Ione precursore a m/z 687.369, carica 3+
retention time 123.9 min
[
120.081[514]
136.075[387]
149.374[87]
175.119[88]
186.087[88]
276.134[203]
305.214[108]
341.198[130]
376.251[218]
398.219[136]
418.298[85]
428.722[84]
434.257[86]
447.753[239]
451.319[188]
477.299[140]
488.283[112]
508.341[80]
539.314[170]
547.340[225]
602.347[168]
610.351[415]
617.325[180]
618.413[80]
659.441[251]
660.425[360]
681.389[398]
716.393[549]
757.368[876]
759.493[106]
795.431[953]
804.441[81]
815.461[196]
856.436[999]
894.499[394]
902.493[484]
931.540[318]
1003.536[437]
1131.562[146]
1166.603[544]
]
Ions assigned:
175.119: y(1)
488.283: y(4)
617.325: y(5)
716.393: y(6)
815.461: y(7)
902.493: y(8)
1003.536: y(9)
1166.603: y(10)
376.251: b(1)
539.314: b(2)
610.351: b(3)
681.389: b(4)
795.431: b(5)
894.499: b(6)
186.087: internal AN
136.075: imm(Y)
305.214: tag ion
Rank 1: (tmtpro)-AYAANVYTSVVEELAR, 0.99
Mods: a TMTpro tag on the N-terminus; Formula: C86[13C]7H147N21[15N]2O29; Measured neutral mass: 2059.085 Da; Order taken from the database: E13-A15

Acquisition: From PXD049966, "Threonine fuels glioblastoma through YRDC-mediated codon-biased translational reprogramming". The analysed material came from Homo sapiens. The sample: strain: GSC456; material: glioblastoma stem cells; health: glioblastoma; fraction: 04. Proteins were subjected to digestion with trypsin. Data were collected with HCD fragmentation on Orbitrap Fusion Lumos.